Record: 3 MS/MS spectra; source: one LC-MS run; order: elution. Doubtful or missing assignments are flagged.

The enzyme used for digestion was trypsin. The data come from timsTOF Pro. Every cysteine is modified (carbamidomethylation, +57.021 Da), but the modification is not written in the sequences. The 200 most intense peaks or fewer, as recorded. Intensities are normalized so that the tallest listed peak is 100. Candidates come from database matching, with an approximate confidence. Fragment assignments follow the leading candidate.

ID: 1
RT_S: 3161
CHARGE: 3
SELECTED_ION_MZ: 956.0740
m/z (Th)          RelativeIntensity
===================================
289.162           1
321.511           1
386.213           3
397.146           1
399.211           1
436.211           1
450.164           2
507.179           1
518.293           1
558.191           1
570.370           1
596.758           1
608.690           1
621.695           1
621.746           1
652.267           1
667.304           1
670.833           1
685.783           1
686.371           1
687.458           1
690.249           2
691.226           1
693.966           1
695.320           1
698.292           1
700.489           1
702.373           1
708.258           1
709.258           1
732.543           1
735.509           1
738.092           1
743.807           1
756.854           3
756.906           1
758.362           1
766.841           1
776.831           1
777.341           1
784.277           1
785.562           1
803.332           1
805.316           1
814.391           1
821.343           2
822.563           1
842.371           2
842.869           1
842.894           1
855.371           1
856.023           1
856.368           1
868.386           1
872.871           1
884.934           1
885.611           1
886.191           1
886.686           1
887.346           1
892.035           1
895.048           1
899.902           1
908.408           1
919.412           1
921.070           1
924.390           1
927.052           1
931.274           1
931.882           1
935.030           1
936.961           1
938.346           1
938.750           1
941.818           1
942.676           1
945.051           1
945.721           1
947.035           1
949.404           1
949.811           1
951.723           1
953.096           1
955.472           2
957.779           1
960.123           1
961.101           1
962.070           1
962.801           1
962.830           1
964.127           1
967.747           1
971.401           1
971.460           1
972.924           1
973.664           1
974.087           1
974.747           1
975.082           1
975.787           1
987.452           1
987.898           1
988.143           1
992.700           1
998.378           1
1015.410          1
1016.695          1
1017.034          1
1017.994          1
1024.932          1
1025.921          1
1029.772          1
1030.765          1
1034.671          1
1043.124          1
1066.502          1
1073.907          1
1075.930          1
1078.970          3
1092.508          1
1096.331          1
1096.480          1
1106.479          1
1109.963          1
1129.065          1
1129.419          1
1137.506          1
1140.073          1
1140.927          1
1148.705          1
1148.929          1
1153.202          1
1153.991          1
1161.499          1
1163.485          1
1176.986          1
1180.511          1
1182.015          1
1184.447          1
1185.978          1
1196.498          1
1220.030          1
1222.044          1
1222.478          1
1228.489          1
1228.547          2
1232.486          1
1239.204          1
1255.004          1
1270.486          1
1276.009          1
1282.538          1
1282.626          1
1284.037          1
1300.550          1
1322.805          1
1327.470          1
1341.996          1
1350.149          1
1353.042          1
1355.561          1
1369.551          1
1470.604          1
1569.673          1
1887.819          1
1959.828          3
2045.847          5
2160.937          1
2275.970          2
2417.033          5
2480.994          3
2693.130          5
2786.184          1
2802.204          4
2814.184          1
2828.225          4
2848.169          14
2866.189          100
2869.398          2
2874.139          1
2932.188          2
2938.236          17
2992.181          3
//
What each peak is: 2866.189 = prec, 2045.847 = y19, 2417.033 = y23, 756.854 = y14²⁺, 386.213 = y4, 2480.994 = b23, 821.343 = b8, 690.249 = b7-H2O, 450.164 = b4, 1232.486 = b23-NH3²⁺, 899.902 = y17²⁺, 1184.447 = b22²⁺, 803.332 = b8-H2O, 1180.511 = y22²⁺, 670.833 = y12²⁺, 927.052 = y26³⁺, 1282.538 = y24²⁺, 289.162 = y3, 708.258 = b7, 1148.929 = b21²⁺
Proposed peptide: SSQM(ox)GSNLCSDGNGDCSHLCLALPGGR (tentative, 60%)
Observed mass: 2865.200 Da

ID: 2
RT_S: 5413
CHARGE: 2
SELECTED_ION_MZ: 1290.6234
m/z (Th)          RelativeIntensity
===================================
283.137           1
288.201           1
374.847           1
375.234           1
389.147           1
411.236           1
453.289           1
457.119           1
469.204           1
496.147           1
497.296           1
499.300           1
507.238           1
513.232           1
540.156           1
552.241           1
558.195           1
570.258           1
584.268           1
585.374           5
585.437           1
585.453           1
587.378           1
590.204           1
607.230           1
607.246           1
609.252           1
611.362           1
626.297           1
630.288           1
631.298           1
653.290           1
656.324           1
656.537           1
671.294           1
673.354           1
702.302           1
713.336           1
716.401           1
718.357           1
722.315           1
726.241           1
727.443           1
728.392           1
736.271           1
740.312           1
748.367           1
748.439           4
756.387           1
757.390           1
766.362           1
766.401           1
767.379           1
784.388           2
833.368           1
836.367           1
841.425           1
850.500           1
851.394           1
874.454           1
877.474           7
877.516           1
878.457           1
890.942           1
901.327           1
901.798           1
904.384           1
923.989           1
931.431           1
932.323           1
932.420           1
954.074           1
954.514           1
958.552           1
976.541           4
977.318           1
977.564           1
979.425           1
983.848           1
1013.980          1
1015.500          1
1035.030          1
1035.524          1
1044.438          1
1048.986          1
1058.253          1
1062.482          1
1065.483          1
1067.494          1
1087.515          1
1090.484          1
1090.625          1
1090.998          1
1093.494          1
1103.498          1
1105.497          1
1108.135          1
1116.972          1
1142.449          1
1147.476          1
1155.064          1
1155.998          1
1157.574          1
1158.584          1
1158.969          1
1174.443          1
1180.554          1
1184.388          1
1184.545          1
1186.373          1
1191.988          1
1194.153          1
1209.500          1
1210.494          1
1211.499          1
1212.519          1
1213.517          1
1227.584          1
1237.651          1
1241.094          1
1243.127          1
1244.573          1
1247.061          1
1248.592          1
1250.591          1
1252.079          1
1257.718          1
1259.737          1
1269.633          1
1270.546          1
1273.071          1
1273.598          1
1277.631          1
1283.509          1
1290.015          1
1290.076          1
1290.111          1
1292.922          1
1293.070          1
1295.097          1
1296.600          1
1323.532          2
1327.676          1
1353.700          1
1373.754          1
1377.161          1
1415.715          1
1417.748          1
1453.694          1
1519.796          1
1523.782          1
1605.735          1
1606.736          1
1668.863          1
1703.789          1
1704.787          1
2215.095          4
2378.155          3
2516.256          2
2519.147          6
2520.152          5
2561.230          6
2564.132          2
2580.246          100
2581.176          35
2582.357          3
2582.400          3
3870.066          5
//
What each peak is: 2580.246 = prec, 877.474 = y7, 585.374 = y5, 2215.095 = y19, 748.439 = y6, 976.541 = y8, 2378.155 = y20, 784.388 = b7, 1323.532 = b11, 1257.718 = y11, 288.201 = y2, 1044.438 = b9-H2O, 1704.787 = b15+i, 671.294 = b6, 653.290 = b6-H2O, 570.258 = b5, 1703.789 = b15, 756.387 = a7, 375.234 = y3, 1209.500 = b10, 552.241 = b5-H2O, 1210.494 = b10+i, 513.232 = b4, 757.390 = a7+i, 766.362 = b7-H2O, 1211.499 = b10+2i
Proposed peptide: TTYFGTIMM(ox)M(ox)NPALVEYPISLR (doubtful, 35%); or TTYFGTIM(ox)MM(ox)NPALVEYPISLR (doubtful, 30%); or TTYFGTIM(ox)M(ox)MNPALVEYPISLR (doubtful, 25%)
The peaks do not settle the modification site.
Observed mass: 2579.232 Da

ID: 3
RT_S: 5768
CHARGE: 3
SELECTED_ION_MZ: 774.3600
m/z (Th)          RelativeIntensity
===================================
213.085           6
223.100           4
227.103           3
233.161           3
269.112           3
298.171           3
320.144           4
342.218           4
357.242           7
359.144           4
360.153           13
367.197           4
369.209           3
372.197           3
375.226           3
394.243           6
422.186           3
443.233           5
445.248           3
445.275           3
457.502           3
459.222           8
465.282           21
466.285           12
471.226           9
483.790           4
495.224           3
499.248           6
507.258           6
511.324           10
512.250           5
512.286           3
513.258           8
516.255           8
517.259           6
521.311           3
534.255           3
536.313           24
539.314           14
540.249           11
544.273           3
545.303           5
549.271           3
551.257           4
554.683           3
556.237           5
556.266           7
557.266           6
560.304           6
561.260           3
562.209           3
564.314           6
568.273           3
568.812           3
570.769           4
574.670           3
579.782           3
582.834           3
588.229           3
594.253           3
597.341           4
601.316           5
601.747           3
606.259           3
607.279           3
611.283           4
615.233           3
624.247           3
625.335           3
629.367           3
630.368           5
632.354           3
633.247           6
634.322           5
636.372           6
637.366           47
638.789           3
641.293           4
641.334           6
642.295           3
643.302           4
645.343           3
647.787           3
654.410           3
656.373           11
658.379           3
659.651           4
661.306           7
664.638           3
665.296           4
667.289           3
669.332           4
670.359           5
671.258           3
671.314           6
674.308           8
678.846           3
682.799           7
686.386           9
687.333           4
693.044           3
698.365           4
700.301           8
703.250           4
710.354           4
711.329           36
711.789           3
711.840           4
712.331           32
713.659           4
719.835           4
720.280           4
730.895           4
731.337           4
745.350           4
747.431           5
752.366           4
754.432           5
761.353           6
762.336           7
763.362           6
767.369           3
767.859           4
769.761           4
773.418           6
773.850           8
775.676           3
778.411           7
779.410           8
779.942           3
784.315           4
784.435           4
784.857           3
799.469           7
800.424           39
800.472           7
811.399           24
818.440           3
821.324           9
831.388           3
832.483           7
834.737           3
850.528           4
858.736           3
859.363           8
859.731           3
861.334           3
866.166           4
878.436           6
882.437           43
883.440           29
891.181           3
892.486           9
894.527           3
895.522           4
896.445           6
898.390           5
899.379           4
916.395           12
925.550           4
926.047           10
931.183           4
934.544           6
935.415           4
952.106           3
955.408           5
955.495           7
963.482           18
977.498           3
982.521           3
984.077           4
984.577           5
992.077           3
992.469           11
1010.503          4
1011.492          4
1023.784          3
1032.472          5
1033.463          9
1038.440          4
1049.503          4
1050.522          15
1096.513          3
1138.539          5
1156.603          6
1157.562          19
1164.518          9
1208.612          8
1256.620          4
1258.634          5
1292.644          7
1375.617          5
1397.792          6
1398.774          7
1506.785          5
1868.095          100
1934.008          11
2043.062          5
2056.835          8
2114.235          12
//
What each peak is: 882.437 = y8, 883.440 = y8+i, 811.399 = y7, 1157.562 = y10, 916.395 = b10-H2O, 821.324 = b9, 1164.518 = b12, 633.247 = b7, 512.250 = y4, 703.250 = b8-NH3, 641.293 = y5, 720.280 = b8, 570.769 = y10-NH3²⁺, 1010.503 = y9, 1256.620 = y11, 615.233 = b7-H2O, 642.295 = y5+i, 495.224 = y4-NH3
Proposed peptide: GGDSSTQSTIMVFQAVAEYMAK (fairly confident, 90%)
Modified residues: none; Error: -5.8 ppm; Matched intensity: 14%; Backbone bonds with an ion: 10 of 21; Observed mass: 2320.058 Da; Stretches of unproven order: G1-Q7, I10-M11, V16-A17, Y19-K22